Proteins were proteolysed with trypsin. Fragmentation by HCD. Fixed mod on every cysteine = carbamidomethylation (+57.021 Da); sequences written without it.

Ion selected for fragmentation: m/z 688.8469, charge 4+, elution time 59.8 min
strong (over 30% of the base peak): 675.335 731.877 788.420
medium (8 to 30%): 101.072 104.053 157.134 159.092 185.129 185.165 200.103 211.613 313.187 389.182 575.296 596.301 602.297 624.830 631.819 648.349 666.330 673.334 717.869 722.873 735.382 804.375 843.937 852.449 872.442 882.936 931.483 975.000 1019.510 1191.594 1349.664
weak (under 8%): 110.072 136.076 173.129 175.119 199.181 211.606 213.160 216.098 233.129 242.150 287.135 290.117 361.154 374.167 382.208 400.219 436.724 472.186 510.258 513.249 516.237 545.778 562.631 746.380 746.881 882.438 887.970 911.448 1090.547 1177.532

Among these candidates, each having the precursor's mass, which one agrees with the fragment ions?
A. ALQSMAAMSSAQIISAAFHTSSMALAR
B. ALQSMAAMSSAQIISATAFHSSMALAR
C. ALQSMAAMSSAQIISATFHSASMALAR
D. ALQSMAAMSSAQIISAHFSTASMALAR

It is B, ALQSMAAMSSAQIISATAFHSSMALAR.

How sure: near certain
Assignments: 731.877 y14^2 | 675.335 y13^2 | 788.420 y15^2 | 872.442 y8 | 735.382 y7 | 157.134 a2 | 101.072 immonium Q | 631.819 y12^2 | 673.334 b7 | 852.449 y16^2 | 1019.510 y9 | 596.301 y11^2 | 185.129 b2 | 104.053 immonium M | 843.937 y16-NH3^2 | 975.000 y19^2 | 804.375 b8 | 722.873 y14-H2O^2 | 1349.664 y13 | 931.483 y18^2 | 313.187 b3 | 602.297 b6 | 648.349 y6 | 666.330 y13-H2O^2 | 200.103 internal AQ | 1191.594 y11 | 400.219 b4 | 887.970 y17^2 | 216.098 internal QS | 374.167 internal SSAQ | 175.119 y1 | 110.072 immonium H | 1090.547 y10 | 436.724 y8^2 | 545.778 y10^2 | 1177.532 b12 | 382.208 b4-H2O | 510.258 y9^2 | 513.249 b5-H2O | 361.154 internal SMAA | 290.117 internal SMA | 287.135 internal SAQ | 242.150 internal LQ